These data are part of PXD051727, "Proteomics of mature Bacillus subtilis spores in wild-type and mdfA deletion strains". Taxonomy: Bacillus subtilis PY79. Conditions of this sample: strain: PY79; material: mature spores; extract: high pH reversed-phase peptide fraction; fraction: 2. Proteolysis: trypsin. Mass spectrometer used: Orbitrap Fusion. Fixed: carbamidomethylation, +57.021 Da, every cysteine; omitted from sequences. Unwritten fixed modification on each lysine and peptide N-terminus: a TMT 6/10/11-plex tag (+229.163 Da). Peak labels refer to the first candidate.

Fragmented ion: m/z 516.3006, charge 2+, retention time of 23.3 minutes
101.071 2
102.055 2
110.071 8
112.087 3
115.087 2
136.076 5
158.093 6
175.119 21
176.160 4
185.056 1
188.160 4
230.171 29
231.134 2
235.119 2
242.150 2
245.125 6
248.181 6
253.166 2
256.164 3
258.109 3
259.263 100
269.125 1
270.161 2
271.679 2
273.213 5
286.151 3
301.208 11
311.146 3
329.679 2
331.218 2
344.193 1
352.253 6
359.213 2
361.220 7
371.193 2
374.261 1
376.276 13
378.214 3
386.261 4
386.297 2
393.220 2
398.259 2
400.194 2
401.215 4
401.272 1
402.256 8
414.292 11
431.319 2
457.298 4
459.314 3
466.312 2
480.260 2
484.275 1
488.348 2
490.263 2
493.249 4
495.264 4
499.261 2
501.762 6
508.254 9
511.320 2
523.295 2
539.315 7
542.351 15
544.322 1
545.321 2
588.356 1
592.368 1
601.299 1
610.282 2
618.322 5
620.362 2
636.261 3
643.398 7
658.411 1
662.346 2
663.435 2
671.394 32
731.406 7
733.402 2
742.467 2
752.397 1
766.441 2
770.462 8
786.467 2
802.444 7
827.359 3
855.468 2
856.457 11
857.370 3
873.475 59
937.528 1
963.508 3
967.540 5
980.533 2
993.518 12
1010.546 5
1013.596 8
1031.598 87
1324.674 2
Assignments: 101.071 immonium Q; 102.055 immonium E; 112.087 immonium R-17; 158.093 y1-17; 175.119 y1; 230.171 cleaved tag; 245.125 y2-17; 273.213 a1; 301.208 b1; 344.193 y3-17; 361.220 y3; 371.193 int IQE; 386.297 a2; 414.292 b2; 490.263 y4; 542.351 b3; 601.299 y5-17; 618.322 y5; 643.398 a4; 671.394 b4; 731.406 y6; 742.467 a5; 770.462 b5
Proposed peptides:
* AIQEVSR (0.90)
Modifications: only the fixed ones
Formula: C41[13C]4H79N12[15N]O14
Calculated monoisotopic mass: 1030.5974 Da
Precursor mass error: -10.4 ppm
Bond coverage: 6 of 6
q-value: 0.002
Organism: Bacillus subtilis
Observed mass: 1030.587 Da